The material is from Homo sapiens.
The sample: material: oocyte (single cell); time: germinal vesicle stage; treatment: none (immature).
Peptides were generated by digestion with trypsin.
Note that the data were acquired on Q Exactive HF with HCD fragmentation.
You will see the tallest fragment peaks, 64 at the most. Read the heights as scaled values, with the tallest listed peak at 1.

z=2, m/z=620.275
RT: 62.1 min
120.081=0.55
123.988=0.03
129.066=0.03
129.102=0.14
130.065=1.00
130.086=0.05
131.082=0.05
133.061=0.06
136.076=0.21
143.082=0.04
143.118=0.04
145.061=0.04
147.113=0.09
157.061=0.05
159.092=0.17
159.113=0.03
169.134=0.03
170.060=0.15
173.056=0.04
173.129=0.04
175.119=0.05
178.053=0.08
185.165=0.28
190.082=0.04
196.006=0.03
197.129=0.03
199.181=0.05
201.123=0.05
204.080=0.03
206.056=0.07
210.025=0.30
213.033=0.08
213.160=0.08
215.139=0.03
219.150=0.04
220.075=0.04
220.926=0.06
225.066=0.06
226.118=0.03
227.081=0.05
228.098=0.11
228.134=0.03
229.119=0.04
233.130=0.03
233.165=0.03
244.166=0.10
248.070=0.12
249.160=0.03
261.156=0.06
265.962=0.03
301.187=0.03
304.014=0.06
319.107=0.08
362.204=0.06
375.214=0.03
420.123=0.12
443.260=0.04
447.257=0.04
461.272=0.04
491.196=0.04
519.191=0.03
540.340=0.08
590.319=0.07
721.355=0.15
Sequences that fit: {"C(+39.99)EFVMEVTNK": "likely"}
Labelled peaks:
ion	m/z
immonium F	120.08
y1-H2O	129.10
y1-NH3	130.09
y1	147.11
y2	261.16
y3	362.20
b3	420.12
y4-H2O	443.26
y4	461.27
a4	491.20
b4	519.19
y5	590.32
y6	721.36